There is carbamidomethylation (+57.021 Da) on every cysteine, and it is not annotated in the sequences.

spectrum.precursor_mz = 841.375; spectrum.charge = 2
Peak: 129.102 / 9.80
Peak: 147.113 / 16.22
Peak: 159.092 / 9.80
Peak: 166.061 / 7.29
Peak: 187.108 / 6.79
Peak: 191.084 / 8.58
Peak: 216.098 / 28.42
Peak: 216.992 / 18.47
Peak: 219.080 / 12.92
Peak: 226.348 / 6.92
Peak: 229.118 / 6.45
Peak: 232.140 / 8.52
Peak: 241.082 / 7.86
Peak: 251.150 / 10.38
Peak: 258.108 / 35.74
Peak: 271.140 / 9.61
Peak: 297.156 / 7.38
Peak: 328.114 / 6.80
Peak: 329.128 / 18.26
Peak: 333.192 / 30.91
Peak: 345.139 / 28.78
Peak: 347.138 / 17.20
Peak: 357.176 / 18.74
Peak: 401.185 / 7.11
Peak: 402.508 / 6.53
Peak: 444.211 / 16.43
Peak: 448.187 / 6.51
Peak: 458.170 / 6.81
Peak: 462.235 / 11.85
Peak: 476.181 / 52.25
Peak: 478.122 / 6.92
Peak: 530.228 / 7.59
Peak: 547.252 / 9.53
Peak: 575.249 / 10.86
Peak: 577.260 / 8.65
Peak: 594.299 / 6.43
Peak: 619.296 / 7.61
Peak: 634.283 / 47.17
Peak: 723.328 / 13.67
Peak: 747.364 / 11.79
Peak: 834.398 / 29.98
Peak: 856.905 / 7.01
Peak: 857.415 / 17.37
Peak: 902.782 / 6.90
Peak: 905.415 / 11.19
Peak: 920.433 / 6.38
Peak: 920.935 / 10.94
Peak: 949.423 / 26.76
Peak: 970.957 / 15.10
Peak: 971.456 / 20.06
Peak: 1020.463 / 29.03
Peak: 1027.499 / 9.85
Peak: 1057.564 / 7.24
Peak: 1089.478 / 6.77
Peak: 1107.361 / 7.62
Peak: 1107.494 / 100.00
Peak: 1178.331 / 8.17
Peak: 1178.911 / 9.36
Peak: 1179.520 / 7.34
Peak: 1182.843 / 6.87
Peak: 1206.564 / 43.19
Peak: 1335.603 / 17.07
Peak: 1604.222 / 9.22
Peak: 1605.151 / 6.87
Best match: MSQEVSADSIGDEWK - 99%
Mods: none
Theoretical neutral mass: 1680.7301 Da
Matched intensity: 70%
Backbone bonds with an ion: 13 of 14
Protein: 40S ribosomal protein S6 (A0A0F7SYU1)
Position in protein: 32-46
Species: Phaffia rhodozyma
Fragment matches: y1-H2O = 129.102, y1 = 147.113, immonium W = 159.092, internal VS = 187.108, a2 = 191.084, internal SQ = 216.098, b2 = 219.080, internal EV = 229.118, internal QE = 258.108, b3-H2O = 329.128, y2 = 333.192, internal SQE = 345.139, b3 = 347.138, internal QEV = 357.176, internal SQEV = 444.211, a4 = 448.187, b4-H2O = 458.170, y3 = 462.235, b4 = 476.181, a5 = 547.252, b5 = 575.249, y4 = 577.260, y5 = 634.283, y13-H2O++ = 723.328, y6 = 747.364, y7 = 834.398, y8 = 949.423, y9 = 1020.463, y10-H2O = 1089.478, y10 = 1107.494, y11 = 1206.564, y12 = 1335.603

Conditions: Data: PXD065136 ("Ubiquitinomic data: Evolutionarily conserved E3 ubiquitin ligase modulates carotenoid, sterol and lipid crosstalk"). Material from Phaffia rhodozyma was analysed. Conditions of this sample: strain: CBS 6938; genotype: wild type; material: cells; time: 12 h culture; extract: K-ε-GG ubiquitin remnant peptide enrichment. The sample was digested using trypsin. Instrument = Q Exactive HF-X; fragmentation = HCD.